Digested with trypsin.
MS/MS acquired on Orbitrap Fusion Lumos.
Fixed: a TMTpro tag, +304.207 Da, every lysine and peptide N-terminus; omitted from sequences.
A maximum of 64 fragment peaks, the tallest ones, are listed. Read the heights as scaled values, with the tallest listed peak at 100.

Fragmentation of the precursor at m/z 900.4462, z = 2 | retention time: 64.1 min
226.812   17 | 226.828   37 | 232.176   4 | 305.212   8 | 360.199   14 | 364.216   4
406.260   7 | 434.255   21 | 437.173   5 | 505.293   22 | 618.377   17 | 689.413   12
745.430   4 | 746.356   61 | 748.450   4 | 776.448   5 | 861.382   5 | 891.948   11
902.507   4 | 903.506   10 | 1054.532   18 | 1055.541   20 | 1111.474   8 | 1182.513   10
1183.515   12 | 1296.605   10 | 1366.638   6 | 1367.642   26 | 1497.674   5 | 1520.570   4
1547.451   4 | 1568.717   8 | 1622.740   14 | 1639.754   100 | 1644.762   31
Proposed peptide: EAIASYDWAENAR 0.99
Modified residues: only the fixed ones
Elemental formula: C73[13C]7H119N19[15N]2O26
Calculated monoisotopic mass: 1798.8811 Da
Precursor mass error: -1.8 ppm
Share of listed intensity explained: 45%
Backbone bonds with an ion: 8 of 12
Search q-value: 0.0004
Observed mass: 1798.878 Da
Identified fragments: 360.199 is y3 | 746.356 is y6 | 861.382 is y7 | 1111.474 is y9 | 1182.513 is y10 | 1366.638 is y12 | 434.255 is b1 | 505.293 is b2 | 618.377 is b3 | 689.413 is b4 | 776.448 is b5 | 1054.532 is b7 | 406.260 is a1 | 748.450 is a5 | 305.212 is intact tag | 1055.541 is b7 M+1 | 1183.515 is y10 M+1